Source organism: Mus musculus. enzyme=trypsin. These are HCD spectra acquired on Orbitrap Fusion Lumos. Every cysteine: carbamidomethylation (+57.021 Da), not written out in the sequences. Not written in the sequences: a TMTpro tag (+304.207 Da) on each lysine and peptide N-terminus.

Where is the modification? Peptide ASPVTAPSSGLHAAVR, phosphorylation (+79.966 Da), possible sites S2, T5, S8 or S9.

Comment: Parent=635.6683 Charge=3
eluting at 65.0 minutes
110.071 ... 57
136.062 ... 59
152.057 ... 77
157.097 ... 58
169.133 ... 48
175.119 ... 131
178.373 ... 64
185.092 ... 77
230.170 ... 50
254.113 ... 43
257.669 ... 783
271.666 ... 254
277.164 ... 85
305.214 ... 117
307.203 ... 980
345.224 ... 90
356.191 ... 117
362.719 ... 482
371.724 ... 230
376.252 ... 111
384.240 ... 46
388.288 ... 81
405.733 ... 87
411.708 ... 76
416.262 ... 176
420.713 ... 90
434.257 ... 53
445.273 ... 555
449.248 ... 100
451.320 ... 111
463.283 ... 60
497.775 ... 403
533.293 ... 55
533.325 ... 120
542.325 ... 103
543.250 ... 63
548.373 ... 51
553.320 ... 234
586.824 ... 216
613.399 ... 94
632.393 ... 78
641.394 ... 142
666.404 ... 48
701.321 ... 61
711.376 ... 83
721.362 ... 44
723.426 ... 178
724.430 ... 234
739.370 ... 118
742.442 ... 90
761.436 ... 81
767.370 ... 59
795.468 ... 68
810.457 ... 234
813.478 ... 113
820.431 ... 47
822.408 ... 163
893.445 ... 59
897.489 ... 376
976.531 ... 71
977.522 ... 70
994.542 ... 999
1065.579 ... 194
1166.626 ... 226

The modification resides on S2; written in full, AS[+79.9663]PVTAPSSGLHAAVR. The assignment to S2 agrees with b2 at 543.250, b4 at 739.370 and y12 at 1166.626, while the assignment to T5 does not. Placement on S2 fits y10^2+ at 497.775, y9 at 897.489 and y10 at 994.542; placement on S8 does not. Placement on S2 fits y10^2+ at 497.775, y9 at 897.489 and y10 at 994.542; placement on S9 does not.

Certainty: very high, 99%
Peak annotations:
| m/z | ion |
|---|---|
| 994.542 | y10 |
| 445.273 | b2-H3PO4 |
| 497.775 | y10^2+ |
| 897.489 | y9 |
| 553.320 | y5 |
| 810.457 | y8 |
| 1166.626 | y12 |
| 1065.579 | y11 |
| 723.426 | y7 |
| 416.262 | y4 |
| 822.408 | b5-H2O |
| 641.394 | b4-H3PO4 |
| 175.119 | y1 |
| 739.370 | b4 |
| 305.214 | tag ion |
| 813.478 | b6-H3PO4 |
| 376.252 | b1 |
| 542.325 | b3-H3PO4 |
| 449.248 | y9^2+ |
| 345.224 | y3 |
| 742.442 | b5-H3PO4 |
| 405.733 | y8^2+ |
| 277.164 | y5^2+ |
| 711.376 | a4 |
| 185.092 | int PS |
| 976.531 | y10-H2O |
| 977.522 | y10-NH3 |
| 543.250 | b2 |
| 893.445 | b6-H2O |
| 157.097 | int PS-CO |
| 110.071 | immonium H |
| 533.293 | y11^2+ |
| 666.404 | y6 |
| 721.362 | b4-H2O |